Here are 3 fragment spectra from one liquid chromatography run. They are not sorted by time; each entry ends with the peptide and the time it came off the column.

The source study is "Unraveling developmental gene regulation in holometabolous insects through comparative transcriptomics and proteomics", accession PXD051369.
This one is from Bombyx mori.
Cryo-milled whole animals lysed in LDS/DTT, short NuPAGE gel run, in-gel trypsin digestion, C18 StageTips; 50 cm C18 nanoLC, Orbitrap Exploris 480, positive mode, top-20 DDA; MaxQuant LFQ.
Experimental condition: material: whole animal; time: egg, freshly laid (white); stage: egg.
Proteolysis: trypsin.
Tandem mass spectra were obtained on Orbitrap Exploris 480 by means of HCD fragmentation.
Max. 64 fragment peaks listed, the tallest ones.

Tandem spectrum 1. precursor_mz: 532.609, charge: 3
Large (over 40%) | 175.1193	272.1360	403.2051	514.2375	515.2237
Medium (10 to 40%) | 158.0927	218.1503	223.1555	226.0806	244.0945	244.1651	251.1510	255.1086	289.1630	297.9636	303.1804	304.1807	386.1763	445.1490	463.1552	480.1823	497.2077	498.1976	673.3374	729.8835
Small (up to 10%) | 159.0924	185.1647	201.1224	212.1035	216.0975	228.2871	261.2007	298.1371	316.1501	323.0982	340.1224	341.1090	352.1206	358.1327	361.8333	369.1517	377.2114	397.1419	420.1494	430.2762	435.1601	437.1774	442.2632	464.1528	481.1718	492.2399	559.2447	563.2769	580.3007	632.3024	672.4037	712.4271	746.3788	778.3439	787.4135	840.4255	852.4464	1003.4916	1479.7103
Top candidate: HLADRTDDELAALR 99%
Fragment annotation: 175.1193 -> y1; 729.8835 -> y13++; 223.1555 -> a2; 673.3374 -> y12++; 158.0927 -> y1-NH3; 251.1510 -> b2; 304.1807 -> b3-H2O; 430.2762 -> y4; 580.3007 -> y10++; 672.4037 -> y6; 1003.4916 -> y9
Eluted at 57.3 min

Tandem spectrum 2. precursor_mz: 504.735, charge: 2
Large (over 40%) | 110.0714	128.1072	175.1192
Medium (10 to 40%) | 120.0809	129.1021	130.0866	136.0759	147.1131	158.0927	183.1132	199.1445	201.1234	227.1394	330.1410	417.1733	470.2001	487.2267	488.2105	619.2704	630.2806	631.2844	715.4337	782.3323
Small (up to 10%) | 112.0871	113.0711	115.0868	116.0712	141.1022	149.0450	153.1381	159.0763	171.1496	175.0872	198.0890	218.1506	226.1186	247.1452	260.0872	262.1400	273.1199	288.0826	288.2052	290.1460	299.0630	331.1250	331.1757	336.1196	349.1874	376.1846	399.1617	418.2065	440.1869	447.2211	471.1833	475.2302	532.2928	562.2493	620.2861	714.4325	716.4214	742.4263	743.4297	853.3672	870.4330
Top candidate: [Acetyl]-IAYGDANDK 85%; alternatively something unlisted 15%
Fragment annotation: 128.1072 -> a1; 136.0759 -> Y immonium; 129.1021 -> y1-H2O; 199.1445 -> a2; 782.3323 -> y7; 147.1131 -> y1; 619.2704 -> y6; 227.1394 -> b2; 130.0866 -> y1-NH3; 447.2211 -> b4; 853.3672 -> y8; 376.1846 -> y3; 262.1400 -> y2; 336.1196 -> internal YGD; 562.2493 -> b5
Eluted at 50.3 min

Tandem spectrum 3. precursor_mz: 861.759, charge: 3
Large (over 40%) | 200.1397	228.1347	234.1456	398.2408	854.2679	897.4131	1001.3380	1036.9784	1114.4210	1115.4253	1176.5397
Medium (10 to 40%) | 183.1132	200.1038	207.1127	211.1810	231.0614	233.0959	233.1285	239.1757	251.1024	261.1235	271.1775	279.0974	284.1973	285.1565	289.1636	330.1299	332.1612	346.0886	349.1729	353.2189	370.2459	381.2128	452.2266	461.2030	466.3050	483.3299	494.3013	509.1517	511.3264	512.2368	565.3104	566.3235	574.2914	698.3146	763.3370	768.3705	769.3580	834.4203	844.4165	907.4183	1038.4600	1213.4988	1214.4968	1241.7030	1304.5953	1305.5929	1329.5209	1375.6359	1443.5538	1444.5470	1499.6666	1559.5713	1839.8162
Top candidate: GLLNIPYAELH[Carbamidomethyl]EPFYAWYDSK 85%; alternatively something unlisted 15%
Fragment annotation: 1036.9784 -> y16++; 234.1456 -> y2; 1176.5397 -> y9; 398.2408 -> b4; 284.1973 -> b3; 512.2368 -> y4; 768.3705 -> internal PYAELH[Carbamidomethyl]; 769.3580 -> y6; 349.1729 -> y3; 698.3146 -> y5; 461.2030 -> internal PYAE; 511.3264 -> b5; 1499.6666 -> y11; 1305.5929 -> y10; 381.2128 -> b4-NH3; 332.1612 -> internal PYA; 494.3013 -> b5-NH3; 483.3299 -> a5; 574.2914 -> internal PYAEL; 370.2459 -> a4
Eluted at 112.0 min